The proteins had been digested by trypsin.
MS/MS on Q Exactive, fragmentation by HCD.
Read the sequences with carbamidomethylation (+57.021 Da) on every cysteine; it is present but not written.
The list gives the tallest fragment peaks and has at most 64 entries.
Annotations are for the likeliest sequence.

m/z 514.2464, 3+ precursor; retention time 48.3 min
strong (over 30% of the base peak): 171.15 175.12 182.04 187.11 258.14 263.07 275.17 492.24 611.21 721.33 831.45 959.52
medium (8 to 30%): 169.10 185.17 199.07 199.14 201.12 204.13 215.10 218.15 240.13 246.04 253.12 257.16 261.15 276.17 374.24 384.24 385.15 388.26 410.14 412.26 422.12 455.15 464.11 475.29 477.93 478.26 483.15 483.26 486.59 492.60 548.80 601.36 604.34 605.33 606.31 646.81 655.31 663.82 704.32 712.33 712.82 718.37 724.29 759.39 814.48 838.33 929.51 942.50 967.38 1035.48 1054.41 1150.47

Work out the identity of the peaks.
275.17 is y2, 388.26 is y3, 475.29 is y4, 604.34 is y5, 718.37 is y6, 831.45 is y7, 959.52 is y8, 548.80 is y9^2+, 606.31 is y10^2+, 663.82 is y11^2+, 721.33 is y12^2+, 215.10 is b2, 257.16 is y2-H2O, 258.14 is y2-NH3, 942.50 is y8-NH3, 655.31 is y11-NH3^2+, 712.33 is y12-H2O^2+, 712.82 is y12-NH3^2+, 187.11 is a2, 483.15 is internal-DDDH

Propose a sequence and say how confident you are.
VDDDHQLNESLQK
Est. probability: 0.99
Also possible: -

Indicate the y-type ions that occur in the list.
y2, y3, y4, y5, y6, y7, y8, y9, y10, y11 and y12.

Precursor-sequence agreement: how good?
The computed m/z is 514.2461; the error is therefore +0.6 ppm.